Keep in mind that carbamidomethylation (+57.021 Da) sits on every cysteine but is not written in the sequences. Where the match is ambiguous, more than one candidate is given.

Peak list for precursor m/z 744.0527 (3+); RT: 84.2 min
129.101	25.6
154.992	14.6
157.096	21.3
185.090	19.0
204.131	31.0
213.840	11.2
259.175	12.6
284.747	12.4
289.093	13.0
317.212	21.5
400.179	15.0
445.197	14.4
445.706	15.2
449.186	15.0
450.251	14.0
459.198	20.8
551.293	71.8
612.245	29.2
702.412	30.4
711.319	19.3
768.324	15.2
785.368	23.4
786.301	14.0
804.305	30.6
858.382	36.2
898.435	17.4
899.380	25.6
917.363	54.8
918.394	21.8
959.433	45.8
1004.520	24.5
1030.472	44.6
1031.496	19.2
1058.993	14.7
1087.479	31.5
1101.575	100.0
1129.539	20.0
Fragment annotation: 204.131 is y2 +GK, 317.212 is y3 +I, 702.412 is y7, 1004.520 is y10 +SSQ, 1101.575 is y11 +P, 551.293 is y11^2+, 804.305 is b6, 459.198 is b7^2+ +L, 1030.472 is b8 +L, 1129.539 is b9 +V, 129.101 is y1-18, 185.090 is b3-18^2+, 786.301 is b6-18, 899.380 is b7-18, 289.093 is internal CQ, 400.179 is internal PSSQ
Putative peptide: EKEECQLLVPSSQSANIIGK
Chance of being right: 90%
Modifications: only the fixed ones
Molecular formula: C94H160N26O34S
Calculated mass: 2229.1311 Da
Error: +2.3 ppm
Intensity explained: 52%
Precursor neutral mass: 2229.136 Da
Stretches of unproven order: E1-Q6, S11-Q13, S14-I17, G19-K20

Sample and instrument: Recorded for this sample: organism: Nicotiana benthamiana. Proteins were proteolysed with trypsin. The spectra come from Orbitrap Exploris 480, and fragmentation was by HCD.